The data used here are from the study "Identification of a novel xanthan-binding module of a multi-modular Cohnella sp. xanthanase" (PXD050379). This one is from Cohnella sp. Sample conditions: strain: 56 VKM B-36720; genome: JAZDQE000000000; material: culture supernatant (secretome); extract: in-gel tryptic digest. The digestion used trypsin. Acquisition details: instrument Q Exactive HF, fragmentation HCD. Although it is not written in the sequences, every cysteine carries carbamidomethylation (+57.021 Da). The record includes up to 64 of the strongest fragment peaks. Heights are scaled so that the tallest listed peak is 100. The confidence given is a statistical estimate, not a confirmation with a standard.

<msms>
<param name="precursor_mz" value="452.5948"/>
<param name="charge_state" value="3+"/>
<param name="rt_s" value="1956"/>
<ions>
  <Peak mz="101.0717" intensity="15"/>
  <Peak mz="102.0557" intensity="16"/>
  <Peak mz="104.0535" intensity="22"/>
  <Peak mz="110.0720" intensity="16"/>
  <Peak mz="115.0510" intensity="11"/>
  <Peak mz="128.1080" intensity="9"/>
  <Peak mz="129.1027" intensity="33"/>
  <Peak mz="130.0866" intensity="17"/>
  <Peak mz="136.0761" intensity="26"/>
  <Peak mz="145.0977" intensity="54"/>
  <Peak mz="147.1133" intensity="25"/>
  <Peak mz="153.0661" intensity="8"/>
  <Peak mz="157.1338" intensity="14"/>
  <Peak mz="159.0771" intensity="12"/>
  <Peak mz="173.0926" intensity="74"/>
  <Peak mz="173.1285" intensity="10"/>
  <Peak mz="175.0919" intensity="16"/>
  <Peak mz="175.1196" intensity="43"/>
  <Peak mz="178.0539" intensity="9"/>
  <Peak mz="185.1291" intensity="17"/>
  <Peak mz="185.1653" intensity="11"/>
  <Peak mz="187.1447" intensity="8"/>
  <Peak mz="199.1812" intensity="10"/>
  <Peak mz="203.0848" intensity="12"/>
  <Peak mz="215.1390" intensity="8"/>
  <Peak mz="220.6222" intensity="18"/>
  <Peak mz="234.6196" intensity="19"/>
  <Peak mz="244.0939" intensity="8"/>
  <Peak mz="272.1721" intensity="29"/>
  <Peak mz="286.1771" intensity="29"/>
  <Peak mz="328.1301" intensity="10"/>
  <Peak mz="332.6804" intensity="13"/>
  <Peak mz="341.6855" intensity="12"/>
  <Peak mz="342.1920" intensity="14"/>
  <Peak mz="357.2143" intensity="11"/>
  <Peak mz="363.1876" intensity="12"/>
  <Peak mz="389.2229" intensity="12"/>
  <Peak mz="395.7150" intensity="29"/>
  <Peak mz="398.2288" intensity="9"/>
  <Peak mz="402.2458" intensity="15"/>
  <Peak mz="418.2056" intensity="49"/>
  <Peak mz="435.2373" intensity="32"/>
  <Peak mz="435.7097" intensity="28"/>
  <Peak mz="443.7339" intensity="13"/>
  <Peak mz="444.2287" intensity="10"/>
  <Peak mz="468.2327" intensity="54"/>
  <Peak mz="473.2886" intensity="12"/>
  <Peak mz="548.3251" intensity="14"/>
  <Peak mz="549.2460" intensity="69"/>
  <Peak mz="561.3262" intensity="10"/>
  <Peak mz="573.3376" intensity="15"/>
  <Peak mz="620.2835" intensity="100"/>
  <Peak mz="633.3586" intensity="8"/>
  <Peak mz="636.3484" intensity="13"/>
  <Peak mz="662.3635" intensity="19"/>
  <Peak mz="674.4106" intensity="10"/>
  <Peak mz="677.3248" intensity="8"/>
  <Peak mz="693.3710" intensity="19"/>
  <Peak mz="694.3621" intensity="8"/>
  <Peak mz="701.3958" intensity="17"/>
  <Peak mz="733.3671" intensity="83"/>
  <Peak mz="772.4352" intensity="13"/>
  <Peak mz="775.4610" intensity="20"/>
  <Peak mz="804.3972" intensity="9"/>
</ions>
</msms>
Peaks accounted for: y1 147.1133, y3 363.1876, y5 561.3262, y6 674.4106, y7 775.4610, b4 468.2327, b4 2+ 234.6196, b6 2+ 341.6855, b7 2+ 398.2288, y1-H2O 129.1027, y1-NH3 130.0866, y3-H2O 2+ 173.0926, b6-H2O 2+ 332.6804, b7-H2O 2+ 389.2229, VVS internal 286.1771, imm(E) 102.0557, imm(H) 110.0720
Potential peptides: {"RSSHITLVVSEK": "very high"}
PTMs: none
Matched intensity: 28%
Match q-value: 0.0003
Precursor neutral mass: 1354.763 Da